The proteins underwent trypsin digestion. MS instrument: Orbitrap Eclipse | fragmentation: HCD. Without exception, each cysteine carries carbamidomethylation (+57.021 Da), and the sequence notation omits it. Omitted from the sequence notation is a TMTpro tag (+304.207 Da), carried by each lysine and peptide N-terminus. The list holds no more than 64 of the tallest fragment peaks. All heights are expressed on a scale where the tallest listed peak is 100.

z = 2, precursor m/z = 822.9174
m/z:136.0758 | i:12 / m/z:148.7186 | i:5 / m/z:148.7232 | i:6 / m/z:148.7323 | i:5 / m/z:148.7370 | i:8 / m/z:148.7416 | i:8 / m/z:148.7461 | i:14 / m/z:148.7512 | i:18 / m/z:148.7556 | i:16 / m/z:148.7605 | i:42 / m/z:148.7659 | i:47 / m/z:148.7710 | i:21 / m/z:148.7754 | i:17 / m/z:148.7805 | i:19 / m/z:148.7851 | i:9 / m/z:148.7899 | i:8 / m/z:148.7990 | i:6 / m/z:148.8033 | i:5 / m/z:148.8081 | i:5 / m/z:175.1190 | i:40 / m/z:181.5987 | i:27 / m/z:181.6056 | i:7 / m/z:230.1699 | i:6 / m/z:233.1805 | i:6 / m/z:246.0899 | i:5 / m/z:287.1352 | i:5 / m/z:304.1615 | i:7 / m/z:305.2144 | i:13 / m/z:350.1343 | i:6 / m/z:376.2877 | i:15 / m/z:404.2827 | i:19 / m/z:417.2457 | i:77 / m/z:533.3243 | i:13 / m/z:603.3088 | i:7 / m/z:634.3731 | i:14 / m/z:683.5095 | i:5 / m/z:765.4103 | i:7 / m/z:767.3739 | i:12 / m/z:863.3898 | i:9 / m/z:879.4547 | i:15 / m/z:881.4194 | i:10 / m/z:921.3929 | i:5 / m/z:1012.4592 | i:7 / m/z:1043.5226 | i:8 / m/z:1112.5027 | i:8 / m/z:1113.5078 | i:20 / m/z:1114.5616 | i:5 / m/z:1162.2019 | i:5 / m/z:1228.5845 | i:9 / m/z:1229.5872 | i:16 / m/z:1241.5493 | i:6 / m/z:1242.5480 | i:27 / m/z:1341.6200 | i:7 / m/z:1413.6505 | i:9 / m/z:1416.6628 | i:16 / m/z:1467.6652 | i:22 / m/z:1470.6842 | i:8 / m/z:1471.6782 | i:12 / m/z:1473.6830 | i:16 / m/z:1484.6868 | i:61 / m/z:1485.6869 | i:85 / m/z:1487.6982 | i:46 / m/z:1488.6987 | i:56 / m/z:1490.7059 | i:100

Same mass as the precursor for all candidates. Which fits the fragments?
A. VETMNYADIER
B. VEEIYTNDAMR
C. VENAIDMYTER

A
Matching the b and y ions to the spectrum gives 12 for A, 6 for B and 7 for C.

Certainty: 99%
Ions assigned:
136.0758  imm Y
175.1190  y1
287.1352  y2-NH3
304.1615  y2
305.2144  cleaved tag
350.1343  int(YAD)
376.2877  a1
404.2827  b1
417.2457  y3
533.3243  b2
603.3088  y5
634.3731  b3
765.4103  b4
863.3898  y7-NH3
879.4547  b5
1112.5027  y9
1228.5845  b8
1241.5493  y10